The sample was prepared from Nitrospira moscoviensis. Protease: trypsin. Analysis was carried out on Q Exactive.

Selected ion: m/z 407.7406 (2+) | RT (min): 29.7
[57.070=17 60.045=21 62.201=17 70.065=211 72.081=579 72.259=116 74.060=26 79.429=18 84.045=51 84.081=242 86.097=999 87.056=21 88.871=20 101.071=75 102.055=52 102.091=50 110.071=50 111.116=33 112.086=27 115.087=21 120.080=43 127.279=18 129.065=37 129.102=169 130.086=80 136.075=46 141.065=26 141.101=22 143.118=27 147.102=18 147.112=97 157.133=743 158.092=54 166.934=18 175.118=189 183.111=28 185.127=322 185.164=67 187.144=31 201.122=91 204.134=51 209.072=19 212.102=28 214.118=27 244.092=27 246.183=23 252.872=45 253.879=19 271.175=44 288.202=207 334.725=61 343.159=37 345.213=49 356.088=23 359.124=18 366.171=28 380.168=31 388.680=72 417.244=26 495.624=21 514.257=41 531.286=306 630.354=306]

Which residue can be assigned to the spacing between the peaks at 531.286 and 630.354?
A difference of 99.068 is observed; it matches valine (V), residue mass 99.068.

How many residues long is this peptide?
The peptide has 7 residues.

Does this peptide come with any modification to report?
No modifications to list.

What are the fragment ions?
y1 +R 175.118; y2 +L 288.202; y3 +E 417.244; y4 +N 531.286; y5 +V 630.354; b2 +AL 185.127; y1-NH3 158.092; y2-NH3 271.175; y4-NH3 514.257; a2 157.133; int. VN 214.118; int. NE 244.092; int. VNE 343.159; immonium V 72.081; immonium E-H2O 84.045; immonium L/I 86.097; immonium N 87.056; immonium E 102.055; immonium R-NH3 112.086

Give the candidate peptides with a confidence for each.
ALVNELR
Match probability: 99%
Also possible: none in contention

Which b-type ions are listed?
b2.

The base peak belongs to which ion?
The peak at m/z 86.097 is assigned to immonium L/I, which represents the immonium ion of leucine or isoleucine.